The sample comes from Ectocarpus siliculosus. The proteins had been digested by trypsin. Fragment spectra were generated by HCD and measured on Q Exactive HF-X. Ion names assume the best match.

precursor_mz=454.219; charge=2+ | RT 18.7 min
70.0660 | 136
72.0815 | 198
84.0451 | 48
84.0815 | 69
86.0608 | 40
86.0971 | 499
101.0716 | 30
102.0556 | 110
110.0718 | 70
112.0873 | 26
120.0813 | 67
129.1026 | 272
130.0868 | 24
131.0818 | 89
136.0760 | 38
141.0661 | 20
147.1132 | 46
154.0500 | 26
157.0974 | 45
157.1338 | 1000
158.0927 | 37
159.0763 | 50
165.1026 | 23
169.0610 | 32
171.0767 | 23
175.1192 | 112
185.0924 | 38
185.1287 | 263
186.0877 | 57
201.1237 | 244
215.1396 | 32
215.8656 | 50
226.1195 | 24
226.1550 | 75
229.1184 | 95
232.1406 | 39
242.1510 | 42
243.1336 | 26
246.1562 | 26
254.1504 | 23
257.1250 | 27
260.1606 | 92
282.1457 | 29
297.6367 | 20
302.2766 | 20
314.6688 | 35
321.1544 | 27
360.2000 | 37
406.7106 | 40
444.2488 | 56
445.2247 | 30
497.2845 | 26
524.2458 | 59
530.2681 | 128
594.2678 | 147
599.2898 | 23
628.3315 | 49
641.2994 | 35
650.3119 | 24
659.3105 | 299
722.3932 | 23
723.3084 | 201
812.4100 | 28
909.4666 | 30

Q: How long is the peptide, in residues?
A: Length: 8 residues.

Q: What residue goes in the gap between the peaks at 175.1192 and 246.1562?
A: That is a gap of 71.0370, so it matches alanine (A) (residue mass 71.0371).

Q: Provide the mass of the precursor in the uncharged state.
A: The calculation (m/z − 1.00728) × 2 returns 906.423 Da.

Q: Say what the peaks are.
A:
175.1192 → y1
246.1562 → y2
360.2000 → y3
594.2678 → y5
297.6367 → y5++
723.3084 → y6
185.1287 → b2
158.0927 → y1-NH3
530.2681 → y5-CH4SO
659.3105 → y6-CH4SO
157.1338 → a2
186.0877 → int(NA)
215.1396 → int(IE-CO)
243.1336 → int(IE)
84.0451 → E-H2O immonium
86.0971 → L/I immonium
102.0556 → E immonium
112.0873 → R-NH3 immonium

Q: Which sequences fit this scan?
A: AIESM(+15.99)NAR
Conf.: near certain
Other candidates: nothing close

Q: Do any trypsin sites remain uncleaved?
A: The peptide contains none.

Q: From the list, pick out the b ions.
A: b2.

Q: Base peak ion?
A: The ion at m/z 157.1338 is a2, corresponding to the first 2 residues (AI), charge 1+, minus CO.

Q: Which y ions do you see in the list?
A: y1, y2, y3, y5 and y6.